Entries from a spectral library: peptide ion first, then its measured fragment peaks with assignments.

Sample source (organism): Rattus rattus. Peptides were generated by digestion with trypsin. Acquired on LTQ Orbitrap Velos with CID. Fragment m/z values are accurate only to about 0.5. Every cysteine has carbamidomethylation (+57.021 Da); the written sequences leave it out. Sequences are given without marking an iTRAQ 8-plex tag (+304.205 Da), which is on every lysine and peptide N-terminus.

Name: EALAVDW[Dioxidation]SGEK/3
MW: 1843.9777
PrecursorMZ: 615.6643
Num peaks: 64
174.07 4
201.19 26
202.11 7
203.20 10
205.19 5
219.23 12
221.23 5
226.17 4
228.17 3
305.32 5
306.21 5
312.29 5
334.22 16
345.37 4
385.24 3
388.40 3
393.28 3
403.26 8
404.31 4
421.22 10
422.24 3
433.31 9 y1-H2O
434.34 29 b1
435.42 3 b1 13C
450.38 8
451.42 100 y1
452.38 16
460.27 4
504.26 8
505.32 25 b2
506.31 5 b2 13C
519.19 3
520.31 5
529.47 6 y6++
550.30 3
561.50 5 b7++
562.41 7 y2-H2O
571.33 3
579.21 9 y7++
580.39 31 y2
581.38 7 y2 13C
618.44 23 b3
619.44 9
624.48 6
637.44 45 y3
638.44 11 y3 13C
647.63 7
688.58 5
689.49 36 b4
690.50 12 b4 13C
696.78 11
706.46 5
724.51 17 y4
725.49 5 y4 13C
733.77 4
739.48 8
771.19 12
772.30 7
777.50 3
788.57 43 b5
789.57 16 b5 13C
813.83 5
903.61 5 b6
920.65 4
Conf.: 90%

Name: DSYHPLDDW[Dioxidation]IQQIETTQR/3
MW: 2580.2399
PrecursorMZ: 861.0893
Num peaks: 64
257.22 4
286.26 18 y2-NH3
287.30 5
296.24 5
303.31 14 y2
304.31 11
305.35 6
306.27 4
322.42 5
326.25 14
353.32 6
369.96 4
404.13 11 y3 or b4++
420.34 26 b1
441.37 15
442.33 4
505.25 12 y4
506.38 7
565.81 4
624.49 8 b8++
634.37 42 y5
635.47 11 y5 13C
642.47 6 a3
652.38 8 b3-H2O
653.54 5
670.37 21 b3
671.47 5 b3 13C
733.63 9 b9++
744.50 7
745.54 5
747.53 31 y6
748.55 17 y6 13C
763.62 5
779.53 21 a4
780.55 7
789.37 5 b4-H2O
806.64 6
807.52 100 b4
808.62 26 b4 13C
809.62 8
857.71 6
875.52 28 y7
876.69 16 y7 13C
900.50 11
918.19 12 b12++
968.80 4
985.73 6
986.62 6 y8-NH3
988.65 4
999.67 5 b6-H2O
1003.60 53 y8
1004.67 26 y8 13C
1005.55 10
1117.82 8
1132.68 7 b7
1247.78 8 b8
1305.34 4
1317.81 8 y10-NH3
1334.82 11 y10
1335.84 6 y10 13C
1450.02 4
1564.92 6 y12
1565.90 4 y12 13C
1578.92 5 b10
Conf.: 90%